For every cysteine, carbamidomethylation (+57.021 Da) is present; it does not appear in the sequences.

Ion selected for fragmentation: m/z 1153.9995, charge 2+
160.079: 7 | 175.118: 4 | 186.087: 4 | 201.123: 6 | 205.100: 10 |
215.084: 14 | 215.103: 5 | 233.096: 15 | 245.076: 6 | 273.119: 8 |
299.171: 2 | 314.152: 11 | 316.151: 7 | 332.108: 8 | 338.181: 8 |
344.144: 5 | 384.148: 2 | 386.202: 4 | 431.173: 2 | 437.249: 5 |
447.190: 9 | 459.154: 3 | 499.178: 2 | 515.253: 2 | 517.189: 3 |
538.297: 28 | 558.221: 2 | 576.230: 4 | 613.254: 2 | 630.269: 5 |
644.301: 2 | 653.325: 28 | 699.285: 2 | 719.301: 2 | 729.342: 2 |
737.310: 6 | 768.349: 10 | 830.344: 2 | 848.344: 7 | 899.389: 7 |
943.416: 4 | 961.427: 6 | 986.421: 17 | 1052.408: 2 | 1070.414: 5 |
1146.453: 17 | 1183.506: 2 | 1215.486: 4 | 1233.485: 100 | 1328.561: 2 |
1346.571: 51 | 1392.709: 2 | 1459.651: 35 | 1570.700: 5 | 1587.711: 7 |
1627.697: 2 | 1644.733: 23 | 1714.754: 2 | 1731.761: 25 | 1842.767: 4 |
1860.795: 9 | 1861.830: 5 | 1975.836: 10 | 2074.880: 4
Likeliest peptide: MTVDESGQLISCSMDDTVRY (99%)
PTMs: only the fixed ones
Elemental formula: C93H151N25O37S3
Error: -0.9 ppm
Matched intensity: 87%
Bonds covered: 17 of 19
Protein's organism: Homo sapiens
Peak assignments:
160.079: 7 ? | 175.118: 4 ? | 186.087: 4 int GQ | 201.123: 6 int TV | 205.100: 10 a2 |
215.084: 14 b2-H2O | 215.103: 5 int VD | 233.096: 15 b2 | 245.076: 6 int DE | 273.119: 8 int SGQ |
299.171: 2 int GQL | 314.152: 11 b3-H2O | 316.151: 7 int TVD | 332.108: 8 int DES | 338.181: 8 y2 |
344.144: 5 int VDE | 384.148: 2 ? | 386.202: 4 int SGQL | 431.173: 2 int VDES | 437.249: 5 y3 |
447.190: 9 b4 | 459.154: 3 ? | 499.178: 2 ? | 515.253: 2 ? | 517.189: 3 ? |
538.297: 28 y4 | 558.221: 2 b5-H2O | 576.230: 4 b5 | 613.254: 2 ? | 630.269: 5 ? |
644.301: 2 ? | 653.325: 28 y5 | 699.285: 2 ? | 719.301: 2 ? | 729.342: 2 ? |
737.310: 6 ? | 768.349: 10 y6 | 830.344: 2 ? | 848.344: 7 b8 | 899.389: 7 y7 |
943.416: 4 b9-H2O | 961.427: 6 b9 | 986.421: 17 y8 | 1052.408: 2 ? | 1070.414: 5 ? |
1146.453: 17 y9 | 1183.506: 2 ? | 1215.486: 4 ? | 1233.485: 100 y10 | 1328.561: 2 y11-H2O |
1346.571: 51 y11 | 1392.709: 2 ? | 1459.651: 35 y12 | 1570.700: 5 ? | 1587.711: 7 y13 |
1627.697: 2 y14-NH3 | 1644.733: 23 y14 | 1714.754: 2 ? | 1731.761: 25 y15 | 1842.767: 4 ? |
1860.795: 9 y16 | 1861.830: 5 ? | 1975.836: 10 y17 | 2074.880: 4 ?

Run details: The sample was sourced from Homo sapiens. The sample: clinical group: rheumatoid arthritis; material: CD14+ monocytes; treatment: tocilizumab; time: 4 months; method: LC-MS/MS Q Exactive. Fragmentation by HCD.